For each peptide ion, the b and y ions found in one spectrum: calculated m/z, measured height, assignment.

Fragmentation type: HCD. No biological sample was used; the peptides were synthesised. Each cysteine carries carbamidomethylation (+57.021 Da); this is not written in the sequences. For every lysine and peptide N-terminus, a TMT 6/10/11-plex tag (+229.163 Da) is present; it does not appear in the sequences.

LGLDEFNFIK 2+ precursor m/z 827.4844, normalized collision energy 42
> 343.254[44] b1
> 376.276[84] y1
> 400.276[47] b2
> 489.360[36] y2
> 513.360[22] b3
> 628.387[100] b4
> 636.428[25] y3
> 750.471[20] y4
> 757.429[48] b5
> 897.540[13] y5
> 904.498[22] b6
> 1018.541[52] b7
> 1026.582[11] y6
> 1141.609[6] y7
> 1165.609[18] b8
> 1254.693[2] y8
> 1278.693[6] b9
> 1311.715[8] y9

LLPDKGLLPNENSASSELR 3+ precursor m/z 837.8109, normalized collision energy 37
> 175.119[35] y1
> 288.203[56] y2
> 343.254[100] b1
> 417.246[2] y3
> 456.338[75] b2
> 504.278[5] y4
> 513.342[10] b5^2
> 541.852[30] b6^2
> 591.310[8] y5
> 598.394[86] b7^2
> 602.284[8] y11^2
> 654.936[82] b8^2
> 658.826[1] y12^2
> 662.347[8] y6
> 668.418[34] b4
> 703.463[1] b9^2
> 749.379[7] y7
> 760.484[5] b10^2
> 825.006[5] b11^2
> 863.422[12] y8
> 882.027[3] b12^2
> 922.507[24] y15^2
> 925.543[3] b13^2
> 961.062[2] b14^2
> 980.021[1] y16^2
> 992.464[5] y9
> 1004.578[1] b15^2
> 1028.547[22] y17^2
> 1082.697[2] b6
> 1085.089[8] y18^2
> 1106.507[6] y10
> 1112.615[3] b17^2
> 1169.157[3] b18^2
> 1195.781[4] b7
> 1203.560[42] y11
> 1308.865[3] b8
> 1316.644[5] y12
> 1486.750[2] y14

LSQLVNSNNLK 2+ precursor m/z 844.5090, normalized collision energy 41
> 343.254[51] b1
> 376.276[56] y1
> 430.286[47] b2
> 489.360[20] y2
> 558.345[100] b3
> 603.403[14] y3
> 671.429[63] b4
> 717.446[9] y4
> 770.497[29] b5
> 804.478[14] y5
> 884.540[14] b6
> 918.521[15] y6
> 971.572[5] b7
> 1017.589[8] y7
> 1085.615[5] b8
> 1130.673[3] y8
> 1199.658[5] b9
> 1258.732[1] y9
> 1345.764[3] y10

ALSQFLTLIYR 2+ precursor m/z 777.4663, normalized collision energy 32
> 175.119[84] y1
> 301.207[100] b1
> 338.182[22] y2
> 414.291[78] b2
> 451.266[12] y3
> 501.323[37] b3
> 564.350[12] y4
> 629.382[41] b4
> 665.398[21] y5
> 776.450[57] b5
> 889.534[36] b6
> 925.551[36] y7
> 990.582[56] b7
> 1053.609[34] y8
> 1103.666[47] b8
> 1140.641[92] y9
> 1216.750[56] b9
> 1253.725[83] y10
> 1379.814[26] b10

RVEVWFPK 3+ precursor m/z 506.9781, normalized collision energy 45
> 193.639[15] b1^2
> 237.168[15] y2^2
> 243.174[2] b2^2
> 307.695[75] b3^2
> 357.229[10] b4^2
> 376.276[67] y1
> 386.271[13] b1
> 450.269[10] b5^2
> 473.328[100] y2
> 485.340[3] b2
> 523.803[2] b6^2
> 614.382[47] b3
> 620.397[8] y3
> 713.451[21] b4
> 899.530[10] b5
> 1046.599[2] b6

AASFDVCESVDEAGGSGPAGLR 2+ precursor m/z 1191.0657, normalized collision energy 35
> 175.119[20] y1
> 288.203[2] y2
> 301.207[39] b1
> 345.224[4] y3
> 372.244[33] b2
> 459.276[28] b3
> 513.314[7] y5
> 570.336[9] y6
> 606.345[11] b4
> 657.368[4] y7
> 714.389[7] y8
> 721.372[100] b5
> 771.411[14] y9
> 820.440[21] b6
> 842.448[31] y10
> 971.490[69] y11
> 980.471[12] b7
> 1086.517[15] y12
> 1109.513[18] b8
> 1185.586[8] y13
> 1196.546[12] b9
> 1272.618[27] y14
> 1295.614[6] b10
> 1401.661[11] y15
> 1410.641[22] b11
> 1539.683[9] b12
> 1561.691[23] y16
> 1610.721[5] b13
> 1660.760[34] y17
> 1667.742[2] b14
> 1775.786[12] y18
> 1922.855[5] y19

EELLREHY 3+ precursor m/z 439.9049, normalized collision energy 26
> 182.081[24] y1
> 319.140[2] y2
> 359.213[4] b1
> 415.730[4] y6^2
> 435.766[8] b5^2
> 448.183[1] y3
> 480.251[2] y7^2
> 488.255[14] b2
> 500.287[30] b6^2
> 568.817[100] b7^2
> 601.339[8] b3
> 604.284[4] y4
> 714.424[2] b4
> 717.368[4] y5

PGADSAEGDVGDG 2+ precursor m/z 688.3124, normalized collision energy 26
> 191.066[8] y2
> 248.088[10] y3
> 347.156[11] y4
> 455.282[5] b3
> 570.308[10] b4
> 657.341[15] b5
> 728.378[37] b6
> 857.420[33] b7
> 914.442[9] b8
> 1029.469[100] b9
> 1128.537[22] b10
> 1185.558[7] b11

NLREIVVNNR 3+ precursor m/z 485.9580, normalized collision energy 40
> 175.119[70] y1
> 289.162[14] y2
> 307.203[47] b3^2
> 344.213[66] b1
> 371.724[51] b4^2
> 403.205[44] y3
> 428.266[54] b5^2
> 457.297[53] b2
> 477.800[75] b6^2
> 500.288[4] y8^2
> 502.273[91] y4
> 527.335[32] b7^2
> 556.830[11] y9^2
> 584.356[40] b8^2
> 601.342[100] y5
> 613.398[2] b3
> 641.377[25] b9^2
> 714.426[50] y6
> 742.441[4] b4
> 843.468[45] y7
> 855.525[7] b5
> 954.593[13] b6
> 1053.662[5] b7
> 1167.705[3] b8

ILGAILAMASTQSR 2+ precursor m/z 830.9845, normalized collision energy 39
> 175.119[27] y1
> 262.151[7] y2
> 343.254[100] b1
> 390.210[6] y3
> 456.338[43] b2
> 491.257[5] y4
> 513.360[35] b3
> 578.289[6] y5
> 584.397[60] b4
> 649.326[11] y6
> 697.481[57] b5
> 780.367[15] y7
> 810.565[31] b6
> 851.404[25] y8
> 881.602[35] b7
> 964.488[29] y9
> 1012.643[9] b8
> 1077.572[18] y10
> 1083.680[8] b9
> 1148.609[11] y11
> 1170.712[3] b10
> 1205.631[50] y12
> 1318.715[68] y13
> 1486.850[6] b13